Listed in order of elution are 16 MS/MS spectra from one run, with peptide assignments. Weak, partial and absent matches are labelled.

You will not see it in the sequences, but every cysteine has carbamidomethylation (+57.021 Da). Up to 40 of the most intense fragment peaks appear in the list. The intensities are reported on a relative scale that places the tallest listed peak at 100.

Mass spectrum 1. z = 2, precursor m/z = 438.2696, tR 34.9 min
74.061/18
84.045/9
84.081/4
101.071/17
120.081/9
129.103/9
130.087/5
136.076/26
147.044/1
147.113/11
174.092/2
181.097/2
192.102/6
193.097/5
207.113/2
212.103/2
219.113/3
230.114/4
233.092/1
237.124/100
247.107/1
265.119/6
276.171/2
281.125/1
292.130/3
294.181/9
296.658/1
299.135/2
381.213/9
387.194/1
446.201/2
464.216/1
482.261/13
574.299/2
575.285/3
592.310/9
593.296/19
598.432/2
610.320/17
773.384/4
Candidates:
#1 YNPILKK	very likely
PTMs: none | Bonds covered: 2 of 6 | Source protein: Large ribosomal subunit protein bL33 (rpmG, D8DXW9) | Position in protein: 48-54 | Organism: Segatella baroniae | Residues the ladder does not order: Y1-N2, P3-K6
Peak annotations: K-NH3 immonium (84.08), y1-H2O+ (129.10), y1-NH3+ (130.09), Y immonium (136.08), y1+ (147.11), y5+ (598.43)
Apparently also in the isolation window: TYQTSFK/2 at m/z 437.72, with b2+ (265.12), y2+ (294.18), y3+ (381.21), y4+ (482.26), y5+ (610.32), y6+ (773.38)

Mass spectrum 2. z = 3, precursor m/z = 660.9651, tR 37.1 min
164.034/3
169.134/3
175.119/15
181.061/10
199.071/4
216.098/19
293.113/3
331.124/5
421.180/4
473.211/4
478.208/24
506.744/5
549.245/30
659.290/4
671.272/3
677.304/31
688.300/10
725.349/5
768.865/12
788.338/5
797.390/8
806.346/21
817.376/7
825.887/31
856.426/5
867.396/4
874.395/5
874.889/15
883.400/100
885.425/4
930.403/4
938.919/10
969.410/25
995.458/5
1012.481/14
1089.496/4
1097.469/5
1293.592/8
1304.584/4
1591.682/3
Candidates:
#1 SQDNSRPVQYEQAGMDR	near certain
PTMs: none | Bonds covered: 12 of 16 | Source protein: Beta-galactosidase (PBR_1723, D8DW02) | Position in protein: 498-514 | Organism: Segatella baroniae | Residues the ladder does not order: S1-Q2, P7-V8, G14-D16
Peak annotations: y1+ (175.12), b2-NH3+ (199.07), b2+ (216.10), internal YE (293.11), b3+ (331.12), internal DNSR (473.21), y4+ (478.21), b9++ (506.74), y5+ (549.25), y6-H2O+ (659.29), b6-NH3+ (671.27), y6+ (677.30), b6+ (688.30), y12++ (725.35), y13++ (768.87), y7-H2O+ (788.34), y7+ (806.35), y14-NH3++ (817.38), y14++ (825.89), b8-NH3+ (867.40), y15-H2O++ (874.40), y15-NH3++ (874.89), y15++ (883.40), y16-NH3++ (938.92), y8+ (969.41), b9-NH3+ (995.46), b9+ (1012.48), y9+ (1097.47), y11+ (1293.59), b11+ (1304.58)

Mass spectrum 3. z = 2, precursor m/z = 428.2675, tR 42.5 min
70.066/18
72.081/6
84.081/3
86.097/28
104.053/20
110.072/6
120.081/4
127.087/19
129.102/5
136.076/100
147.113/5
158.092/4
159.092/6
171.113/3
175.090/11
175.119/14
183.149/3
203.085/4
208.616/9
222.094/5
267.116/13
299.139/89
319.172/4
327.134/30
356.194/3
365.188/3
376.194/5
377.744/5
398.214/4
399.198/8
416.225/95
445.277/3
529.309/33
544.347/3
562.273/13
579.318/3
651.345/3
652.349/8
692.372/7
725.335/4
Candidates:
#1 TPLVIGQK	very likely
PTMs: none | Bonds covered: 4 of 7 | Source protein: Amidophosphoribosyltransferase (PBR_0912, D8DVB2) | Position in protein: 176-183 | Organism: Segatella baroniae | Residues the ladder does not order: P2-L3, I5-Q7
Peak annotations: P immonium (70.07), V immonium (72.08), K-NH3 immonium (84.08), L/I immonium (86.10), y1-H2O+ (129.10), y1+ (147.11), a2+ (171.11), y7++ (377.74), y4+ (445.28), y5+ (544.35)
Apparently also in the isolation window: YYIPSGR/2 at m/z 428.22, with y1+ (175.12), y3+ (319.17), b2+ (327.13), y4+ (416.23), y5+ (529.31), y6+ (692.37)

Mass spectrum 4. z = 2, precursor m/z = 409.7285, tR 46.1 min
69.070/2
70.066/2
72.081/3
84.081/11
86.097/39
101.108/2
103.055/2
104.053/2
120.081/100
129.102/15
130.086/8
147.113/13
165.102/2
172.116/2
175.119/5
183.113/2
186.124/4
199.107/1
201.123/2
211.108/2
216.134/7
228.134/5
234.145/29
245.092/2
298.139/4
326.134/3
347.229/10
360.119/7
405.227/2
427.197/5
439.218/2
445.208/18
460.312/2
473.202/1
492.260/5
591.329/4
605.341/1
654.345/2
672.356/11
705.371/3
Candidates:
#1 INVSVMR	very likely
PTMs: none | Bonds covered: 5 of 6 | Residues the ladder does not order: V5-M6
Peak annotations: V immonium (72.08), L/I immonium (86.10), M immonium (104.05), y1+ (175.12), b2-NH3+ (211.11), b2+ (228.13), y3+ (405.23), y4+ (492.26), y5+ (591.33), y6+ (705.37)

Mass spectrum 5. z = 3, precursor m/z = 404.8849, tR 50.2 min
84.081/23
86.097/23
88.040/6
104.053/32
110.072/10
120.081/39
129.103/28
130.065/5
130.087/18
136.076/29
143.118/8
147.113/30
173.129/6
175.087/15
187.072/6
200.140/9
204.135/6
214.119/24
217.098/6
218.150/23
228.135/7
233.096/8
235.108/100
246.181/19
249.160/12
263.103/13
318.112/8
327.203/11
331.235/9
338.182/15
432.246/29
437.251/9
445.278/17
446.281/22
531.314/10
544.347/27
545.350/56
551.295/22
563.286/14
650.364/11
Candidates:
#1 SIHVNVMGEVK	near certain
PTMs: none | Bonds covered: 7 of 10 | Source protein: Putative polysaccharide biosynthesis protein (PBR_2418, D8DUL9) | Position in protein: 244-254 | Organism: Segatella baroniae | Residues the ladder does not order: S1-H3, G8-E9
Peak annotations: K-NH3 immonium (84.08), L/I immonium (86.10), M immonium (104.05), H immonium (110.07), y1-H2O+ (129.10), y1-NH3+ (130.09), y1+ (147.11), a2+ (173.13), y2+ (246.18), internal MGE (318.11), b3+ (338.18), y4+ (432.25), b4+ (437.25), b5+ (551.30), y5+ (563.29), b6+ (650.36)

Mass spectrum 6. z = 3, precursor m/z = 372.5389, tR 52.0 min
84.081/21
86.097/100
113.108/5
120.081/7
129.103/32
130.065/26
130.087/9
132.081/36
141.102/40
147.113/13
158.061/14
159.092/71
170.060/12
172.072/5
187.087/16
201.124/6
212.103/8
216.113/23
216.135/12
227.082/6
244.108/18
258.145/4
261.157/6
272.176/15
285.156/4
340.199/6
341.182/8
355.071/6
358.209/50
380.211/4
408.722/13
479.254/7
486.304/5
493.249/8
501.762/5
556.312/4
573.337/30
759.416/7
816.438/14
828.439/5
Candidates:
#1 LWGWSKPNK	near certain
PTMs: none | Bonds covered: 8 of 8 | Source protein: Sialic acid-specific 9-O-acetylesterase (PBR_0354, D8DY05) | Position in protein: 42-50 | Organism: Segatella baroniae | Residues the ladder does not order: none
Peak annotations: K-NH3 immonium (84.08), L/I immonium (86.10), y1-H2O+ (129.10), y1-NH3+ (130.09), y1+ (147.11), W immonium (159.09), internal PN (212.10), internal WG-CO (216.11), internal SK (216.14), internal WG (244.11), y2+ (261.16), a2+ (272.18), y3-H2O+ (340.20), y3-NH3+ (341.18), y3+ (358.21), y6++ (380.21), y7++ (408.72), y4+ (486.30), y8-NH3++ (493.25), y8++ (501.76), y5-NH3+ (556.31), y5+ (573.34), y6+ (759.42), y7+ (816.44)

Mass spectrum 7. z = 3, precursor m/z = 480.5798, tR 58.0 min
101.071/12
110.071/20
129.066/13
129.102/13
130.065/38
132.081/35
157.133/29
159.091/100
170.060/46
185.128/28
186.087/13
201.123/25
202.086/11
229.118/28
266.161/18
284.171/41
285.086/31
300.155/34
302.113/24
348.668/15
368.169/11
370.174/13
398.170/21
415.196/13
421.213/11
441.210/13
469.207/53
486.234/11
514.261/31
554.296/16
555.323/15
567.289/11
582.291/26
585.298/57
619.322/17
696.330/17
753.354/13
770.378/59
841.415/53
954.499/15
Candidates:
#1 WDLALAGQATEHK	near certain
PTMs: none | Bonds covered: 8 of 12 | Source protein: Galactokinase (galK, D8DYQ9) | Position in protein: 149-161 | Organism: Segatella baroniae | Residues the ladder does not order: W1-D2, G7-Q8, T10-E11, H12-K13
Peak annotations: Q immonium (101.07), H immonium (110.07), internal AG (129.07), y1-H2O+ (129.10), internal LA-CO (157.13), W immonium (159.09), internal LA (185.13), internal GQ (186.09), internal DL-CO (201.12), internal DL (229.12), y2-H2O+ (266.16), y2+ (284.17), internal DLA (300.16), b2+ (302.11), y6-NH3++ (348.67), b3+ (415.20), y8++ (421.21), b4+ (486.23), y4+ (514.26), y5-H2O+ (567.29), y5+ (585.30), y6-NH3+ (696.33), y7-NH3+ (753.35), y7+ (770.38), y8+ (841.42), y9+ (954.50)

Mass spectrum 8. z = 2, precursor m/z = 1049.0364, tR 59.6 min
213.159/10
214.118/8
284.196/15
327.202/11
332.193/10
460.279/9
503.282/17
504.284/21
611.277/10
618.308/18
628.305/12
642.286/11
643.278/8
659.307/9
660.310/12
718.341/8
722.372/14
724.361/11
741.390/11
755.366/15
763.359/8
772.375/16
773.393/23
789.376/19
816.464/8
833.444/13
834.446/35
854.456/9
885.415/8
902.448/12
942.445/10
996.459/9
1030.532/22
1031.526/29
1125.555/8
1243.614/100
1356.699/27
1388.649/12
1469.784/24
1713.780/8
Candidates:
#1 GSQNQIIIPQEATVEVQDK	toss-up
Peak annotations: b6-NH3+ (611.28), y5+ (618.31), b6+ (628.31), b7-NH3+ (724.36), b7+ (741.39), y11+ (1243.61), y12+ (1356.70), y13+ (1469.78)

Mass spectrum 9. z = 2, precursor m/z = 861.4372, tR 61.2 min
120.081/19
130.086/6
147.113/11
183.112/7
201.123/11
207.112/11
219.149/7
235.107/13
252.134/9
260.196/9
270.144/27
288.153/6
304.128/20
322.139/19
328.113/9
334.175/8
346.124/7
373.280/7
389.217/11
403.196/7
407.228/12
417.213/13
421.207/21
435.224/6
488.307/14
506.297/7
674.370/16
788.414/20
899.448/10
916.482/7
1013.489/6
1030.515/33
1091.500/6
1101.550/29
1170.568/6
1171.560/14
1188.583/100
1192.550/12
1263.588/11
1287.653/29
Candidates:
#1 ISSFVSANQNGEDLLK	near certain
PTMs: none | Bonds covered: 12 of 15 | Source protein: Uncharacterized protein (PBR_0176, D8DZW9) | Position in protein: 486-501 | Organism: Segatella baroniae | Residues the ladder does not order: I1-S2, N8-Q9, G11-E12
Peak annotations: F immonium (120.08), y1-NH3+ (130.09), y1+ (147.11), b2-H2O+ (183.11), b2+ (201.12), internal SF-CO (207.11), internal SF (235.11), y2+ (260.20), b3-H2O+ (270.14), b3+ (288.15), internal SSF-H2O (304.13), internal SSF (322.14), internal SFV (334.18), y3+ (373.28), a4+ (407.23), b4-H2O+ (417.21), internal SSFV (421.21), b4+ (435.22), y4+ (488.31), y6+ (674.37), y7+ (788.41), y8-NH3+ (899.45), y9-NH3+ (1013.49), y9+ (1030.52), y10+ (1101.55), y11-H2O+ (1170.57), y11-NH3+ (1171.56), y11+ (1188.58), y12+ (1287.65)

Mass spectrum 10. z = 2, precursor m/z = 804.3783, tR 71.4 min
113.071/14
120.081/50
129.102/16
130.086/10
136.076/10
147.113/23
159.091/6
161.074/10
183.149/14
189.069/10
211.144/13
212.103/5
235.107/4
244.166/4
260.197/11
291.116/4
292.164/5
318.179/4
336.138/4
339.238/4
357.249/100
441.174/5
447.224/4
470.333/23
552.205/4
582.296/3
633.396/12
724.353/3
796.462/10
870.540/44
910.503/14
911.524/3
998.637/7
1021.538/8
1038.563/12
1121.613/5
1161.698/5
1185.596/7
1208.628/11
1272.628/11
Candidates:
#1 GMFSM[Oxidation]QNYYLPLK	very likely
PTMs: oxidation on M5 | Bonds covered: 11 of 12 | Source protein: Phosphoenolpyruvate carboxykinase (ATP) (pckA, D8DZS4) | Position in protein: 210-222 | Organism: Segatella baroniae | Residues the ladder does not order: G1-M2
Peak annotations: F immonium (120.08), y1-H2O+ (129.10), y1-NH3+ (130.09), Y immonium (136.08), y1+ (147.11), a2+ (161.07), internal LP-CO (183.15), b2+ (189.07), internal LP (211.14), internal FS (235.11), y2+ (260.20), b3+ (336.14), y3-H2O+ (339.24), y3+ (357.25), internal NYY (441.17), y4+ (470.33), y5+ (633.40), y6+ (796.46), y7+ (910.50), y8-NH3+ (1021.54), y8+ (1038.56), y9+ (1185.60), y10-CH4SO+ (1208.63), y10+ (1272.63)

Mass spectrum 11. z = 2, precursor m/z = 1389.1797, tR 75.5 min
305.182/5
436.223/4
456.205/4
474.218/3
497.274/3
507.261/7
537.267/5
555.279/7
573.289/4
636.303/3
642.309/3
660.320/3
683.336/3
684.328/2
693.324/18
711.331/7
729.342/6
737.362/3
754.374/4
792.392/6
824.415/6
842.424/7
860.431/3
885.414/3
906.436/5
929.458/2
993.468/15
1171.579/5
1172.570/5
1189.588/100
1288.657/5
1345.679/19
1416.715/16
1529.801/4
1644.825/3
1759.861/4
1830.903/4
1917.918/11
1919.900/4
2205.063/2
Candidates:
#1 DLTGSVSSISADDIAGVPVSNVGEAMTGK	near certain
PTMs: none | Bonds covered: 20 of 28 | Source protein: Outer membrane protein (PBR_0606, D8DZK0) | Position in protein: 105-133 | Organism: Segatella baroniae | Residues the ladder does not order: D1-S5, S8-I9, P18-V19, T27-K29
Peak annotations: y3+ (305.18), y4+ (436.22), b5-H2O+ (456.21), b5+ (474.22), internal PVSNV (497.27), y5+ (507.26), b6-H2O+ (555.28), b6+ (573.29), y6+ (636.30), b7-H2O+ (642.31), b7+ (660.32), y7+ (693.32), b8-H2O+ (729.34), y8+ (792.39), b9-H2O+ (842.42), b9+ (860.43), y9+ (906.44), b10-H2O+ (929.46), y10+ (993.47), y12-H2O+ (1171.58), y12-NH3+ (1172.57), y12+ (1189.59), y13+ (1288.66), y14+ (1345.68), y15+ (1416.72), y16+ (1529.80), y17+ (1644.83), y18+ (1759.86), y19+ (1830.90), y20+ (1917.92), y23+ (2205.06)

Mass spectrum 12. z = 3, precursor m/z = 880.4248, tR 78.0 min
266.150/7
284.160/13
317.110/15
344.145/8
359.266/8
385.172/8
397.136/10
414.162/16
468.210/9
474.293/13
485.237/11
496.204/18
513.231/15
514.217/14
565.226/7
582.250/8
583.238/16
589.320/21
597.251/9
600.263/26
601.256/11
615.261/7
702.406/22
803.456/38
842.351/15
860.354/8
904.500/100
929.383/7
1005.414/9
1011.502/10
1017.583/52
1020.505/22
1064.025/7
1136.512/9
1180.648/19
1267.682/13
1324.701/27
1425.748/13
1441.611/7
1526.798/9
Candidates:
#1 SDNPVSPGTEETTGSYITTIDDLVK	near certain
PTMs: none | Bonds covered: 16 of 24 | Source protein: Putative lipoprotein (PBR_1569, D8DU09) | Position in protein: 29-53 | Organism: Segatella baroniae | Residues the ladder does not order: S1-N3, P7-E11, L23-K25
Peak annotations: internal PVS-H2O (266.15), internal PVS (284.16), b3+ (317.11), internal IDD (344.15), y3+ (359.27), internal PGTE (385.17), b4-NH3+ (397.14), b4+ (414.16), y4+ (474.29), a5+ (485.24), b5-NH3+ (496.20), b5+ (513.23), internal PGTEE (514.22), b6-H2O+ (582.25), b6-NH3+ (583.24), y5+ (589.32), b6+ (600.26), internal PGTEET (615.26), y6+ (702.41), y7+ (803.46), y8+ (904.50), y19-H2O++ (1011.50), y9+ (1017.58), y19++ (1020.51), y20++ (1064.03), y10+ (1180.65), y11+ (1267.68), y12+ (1324.70), y13+ (1425.75), b15-H2O+ (1441.61), y14+ (1526.80)

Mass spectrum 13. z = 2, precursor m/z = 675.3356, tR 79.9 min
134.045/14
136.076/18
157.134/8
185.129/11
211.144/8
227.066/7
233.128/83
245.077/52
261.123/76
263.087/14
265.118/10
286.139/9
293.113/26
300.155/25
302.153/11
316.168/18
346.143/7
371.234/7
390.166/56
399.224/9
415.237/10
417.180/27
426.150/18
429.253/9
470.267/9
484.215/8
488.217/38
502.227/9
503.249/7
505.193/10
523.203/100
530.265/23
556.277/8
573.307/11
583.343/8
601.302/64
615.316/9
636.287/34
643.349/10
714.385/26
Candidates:
#1 IADVMAIIPYED	near certain
PTMs: none | Bonds covered: 10 of 11 | Source protein: Uncharacterized protein (PBR_0995, D8DXE7) | Position in protein: 128-139 | Organism: Segatella baroniae | Residues the ladder does not order: I1-A2
Peak annotations: y1+ (134.05), Y immonium (136.08), a2+ (157.13), b2+ (185.13), internal IP (211.14), internal PY-CO (233.13), y2-H2O+ (245.08), internal PY (261.12), y2+ (263.09), internal YE-CO (265.12), internal ADV (286.14), internal YE (293.11), b3+ (300.16), internal VMA (302.15), internal MAI (316.17), internal DVM (346.14), internal PYE (390.17), b4+ (399.22), internal VMAI (415.24), internal ADVM (417.18), y3+ (426.15), internal MAII (429.25), internal IPYE (503.25), y4-H2O+ (505.19), y4+ (523.20), b5+ (530.27), a6+ (573.31), b6+ (601.30), y5+ (636.29), b7+ (714.39)

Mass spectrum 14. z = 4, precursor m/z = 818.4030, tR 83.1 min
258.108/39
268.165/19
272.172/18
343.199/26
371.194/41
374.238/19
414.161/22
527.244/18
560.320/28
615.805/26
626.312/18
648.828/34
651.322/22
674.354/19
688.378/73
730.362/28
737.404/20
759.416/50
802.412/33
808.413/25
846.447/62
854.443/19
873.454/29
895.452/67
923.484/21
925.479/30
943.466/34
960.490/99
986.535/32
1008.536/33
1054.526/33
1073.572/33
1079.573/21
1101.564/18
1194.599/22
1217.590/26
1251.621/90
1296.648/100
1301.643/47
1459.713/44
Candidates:
#1 AADIIPNSDIVCTNDLVYPFEWSQIHPR	very likely
PTMs: only the fixed ones | Bonds covered: 7 of 27 | Source protein: Sialic acid-specific 9-O-acetylesterase (PBR_0354, D8DY05) | Position in protein: 328-355 | Organism: Segatella baroniae | Residues the ladder does not order: A1-D3, I5-V17, P19-E21, S23-H26, P27-R28
Peak annotations: b3+ (258.11), y2+ (272.17), a4+ (343.20), b4+ (371.19), internal PNSD (414.16), internal PNSDI (527.24), internal PNSDIV (626.31), y10++ (648.83), y11++ (730.36), y6+ (737.40), y7+ (923.48), y10+ (1296.65), y11+ (1459.71)
Apparently also in the isolation window: IATVGDAISYIEANAK/2 at m/z 818.43, with y8+ (895.45), y9+ (1008.54), y10+ (1079.57), y11+ (1194.60), y12+ (1251.62)

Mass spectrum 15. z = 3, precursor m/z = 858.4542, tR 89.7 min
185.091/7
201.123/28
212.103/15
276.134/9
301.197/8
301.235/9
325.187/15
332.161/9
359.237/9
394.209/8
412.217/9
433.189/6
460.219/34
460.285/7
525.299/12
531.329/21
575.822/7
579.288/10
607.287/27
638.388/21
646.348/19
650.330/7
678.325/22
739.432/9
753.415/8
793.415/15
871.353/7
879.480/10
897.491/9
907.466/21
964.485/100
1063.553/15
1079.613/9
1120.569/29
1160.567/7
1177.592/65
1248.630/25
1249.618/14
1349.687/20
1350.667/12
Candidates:
#1 DIPNLSLITSAVTAGGVGNFDATALR	near certain
PTMs: none | Bonds covered: 13 of 25 | Source protein: Peptidase, M16 family (PBR_0432, D8DUF2) | Position in protein: 562-587 | Organism: Segatella baroniae | Residues the ladder does not order: D1-L7, I8-V12, A24-R26
Peak annotations: a2+ (201.12), internal PN (212.10), internal IPN (325.19), y3+ (359.24), internal PNLS (412.22), y4+ (460.29), internal PNLSL (525.30), y5+ (531.33), internal PNLSLI (638.39), y6+ (646.35), b7+ (753.42), y7+ (793.42), y8+ (907.47), y9+ (964.49), y10+ (1063.55), y11+ (1120.57), y12-NH3+ (1160.57), y12+ (1177.59), y13+ (1248.63), y14+ (1349.69)

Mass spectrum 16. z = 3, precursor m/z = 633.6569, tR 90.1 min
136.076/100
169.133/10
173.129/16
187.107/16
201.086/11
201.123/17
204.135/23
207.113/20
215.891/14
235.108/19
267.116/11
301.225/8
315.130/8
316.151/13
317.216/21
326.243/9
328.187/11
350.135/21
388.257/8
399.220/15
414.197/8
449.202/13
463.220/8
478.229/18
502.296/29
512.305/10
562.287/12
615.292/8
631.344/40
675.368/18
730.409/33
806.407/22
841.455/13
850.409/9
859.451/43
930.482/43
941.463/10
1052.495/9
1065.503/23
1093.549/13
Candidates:
#1 YADVLLMYAEVENALGK	near certain
PTMs: none | Bonds covered: 14 of 16 | Source protein: SusD/RagB family protein (PBR_0284, D8DV05) | Position in protein: 398-414 | Organism: Segatella baroniae | Residues the ladder does not order: Y1-A2, G16-K17
Peak annotations: Y immonium (136.08), y2-NH3+ (187.11), internal AE (201.09), y2+ (204.14), a2+ (207.11), b2+ (235.11), internal ENA (315.13), y3+ (317.22), internal VLL (326.24), internal DVL (328.19), b3+ (350.14), y4+ (388.26), internal VENA (414.20), b4+ (449.20), internal YAEV (463.22), y5+ (502.30), b5+ (562.29), y6+ (631.34), b6+ (675.37), y7+ (730.41), b7+ (806.41), y8-H2O+ (841.46), y8+ (859.45), y9+ (930.48), y10+ (1093.55)

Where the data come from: Sampled organism(s): Segatella baroniae B14. Conditions of this sample: strain: B14; material: cells; medium: M2-B. Cleavage enzyme: trypsin. Instrument: Q Exactive HF, HCD.